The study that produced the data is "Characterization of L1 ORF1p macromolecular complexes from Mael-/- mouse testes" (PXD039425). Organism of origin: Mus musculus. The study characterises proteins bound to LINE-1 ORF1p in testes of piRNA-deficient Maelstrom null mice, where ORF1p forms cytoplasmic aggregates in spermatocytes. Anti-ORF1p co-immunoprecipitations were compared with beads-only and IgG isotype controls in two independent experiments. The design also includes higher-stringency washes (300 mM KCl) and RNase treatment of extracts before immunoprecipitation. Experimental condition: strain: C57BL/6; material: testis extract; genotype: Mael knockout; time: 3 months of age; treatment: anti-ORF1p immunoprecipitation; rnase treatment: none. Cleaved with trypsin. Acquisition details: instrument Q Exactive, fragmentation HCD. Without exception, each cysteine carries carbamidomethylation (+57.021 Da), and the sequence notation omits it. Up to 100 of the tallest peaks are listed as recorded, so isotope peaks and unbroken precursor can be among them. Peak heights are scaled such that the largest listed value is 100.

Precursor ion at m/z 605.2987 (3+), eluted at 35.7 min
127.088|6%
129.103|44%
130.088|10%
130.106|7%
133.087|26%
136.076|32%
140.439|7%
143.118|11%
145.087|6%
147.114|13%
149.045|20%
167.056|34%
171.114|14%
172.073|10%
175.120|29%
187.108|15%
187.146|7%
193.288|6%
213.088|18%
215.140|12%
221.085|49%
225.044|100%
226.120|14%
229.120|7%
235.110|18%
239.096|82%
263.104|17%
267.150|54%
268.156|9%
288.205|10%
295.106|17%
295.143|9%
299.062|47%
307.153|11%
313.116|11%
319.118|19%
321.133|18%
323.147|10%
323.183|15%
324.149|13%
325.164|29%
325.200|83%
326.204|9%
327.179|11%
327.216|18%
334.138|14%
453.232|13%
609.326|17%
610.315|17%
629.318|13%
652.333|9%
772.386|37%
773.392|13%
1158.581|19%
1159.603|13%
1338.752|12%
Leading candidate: FFFDVGSNKYGVFMR (confidence 0.99)
Modifications: none; Error: +4.7 ppm; Cleavages seen: 6 of 14; Species: Mus musculus; Order not shown by the fragments: F3-V5, G6-K9, G11-V12, F13-M14
Explained peaks: 136.076 -> Y immonium, 175.120 -> y1, 267.150 -> a2, 268.156 -> a2 M+1, 295.143 -> b2, 453.232 -> y3, 609.326 -> y5, 772.386 -> y6, 773.392 -> y6 M+1, 1158.581 -> y10